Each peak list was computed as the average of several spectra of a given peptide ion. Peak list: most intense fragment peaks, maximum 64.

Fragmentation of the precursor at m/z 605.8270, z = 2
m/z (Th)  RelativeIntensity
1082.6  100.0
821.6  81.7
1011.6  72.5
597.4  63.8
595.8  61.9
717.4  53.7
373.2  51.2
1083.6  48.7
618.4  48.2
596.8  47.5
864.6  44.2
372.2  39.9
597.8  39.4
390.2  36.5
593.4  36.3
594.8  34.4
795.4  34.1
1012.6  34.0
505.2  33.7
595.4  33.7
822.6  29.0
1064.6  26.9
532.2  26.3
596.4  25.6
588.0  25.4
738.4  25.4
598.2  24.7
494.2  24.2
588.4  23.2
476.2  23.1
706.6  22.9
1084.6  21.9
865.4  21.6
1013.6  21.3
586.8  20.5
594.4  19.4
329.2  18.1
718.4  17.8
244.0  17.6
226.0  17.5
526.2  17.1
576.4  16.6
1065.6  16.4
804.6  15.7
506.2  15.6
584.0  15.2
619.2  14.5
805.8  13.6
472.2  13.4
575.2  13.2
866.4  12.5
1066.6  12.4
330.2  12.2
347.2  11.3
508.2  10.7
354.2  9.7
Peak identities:
y3	390.2
y4	505.2
y5	618.4
y6	717.4
y7	864.6
y8	1011.6
y9	1082.6
b3	347.2
b4	494.2
b5	593.4
b6	706.6
b7	821.6
b9	1064.6
b3-H2O	329.2
b5-NH3	576.4
y6 isotope	718.4
b7 isotope	822.6
y7 isotope	865.4
y8 isotope	1012.6
y9 isotope	1083.6
Call: KAFFVIDQDK - 0.99
Formula: C57H87N13O16; Monoisotopic mass: 1209.6394 Da; Intensity explained: 47%; Protein match: Parvalbumin-2 (pvalb2, Q9I8V0); Residues: 46-55; Residues the ladder does not order: Q8-D9

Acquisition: Sample from Danio rerio. Precursors were fragmented using CID. Low-resolution MS/MS; allow 0.5 m/z on fragment masses.